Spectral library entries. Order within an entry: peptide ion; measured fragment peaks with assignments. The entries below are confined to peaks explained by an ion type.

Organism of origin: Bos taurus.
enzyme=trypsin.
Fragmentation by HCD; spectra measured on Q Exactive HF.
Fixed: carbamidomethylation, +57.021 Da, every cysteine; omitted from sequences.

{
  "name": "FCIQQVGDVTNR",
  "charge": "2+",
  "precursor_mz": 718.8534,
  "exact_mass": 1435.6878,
  "mzs": [1129.596,1016.508,888.455,760.394,710.337,661.323,308.107,175.119],
  "intensities": [653,903,844,597,297,921,1000,531],
  "ann": ["y10","y9","y8","y7","p-NH3^2","y6","b2","y1"]
}
Confidence: high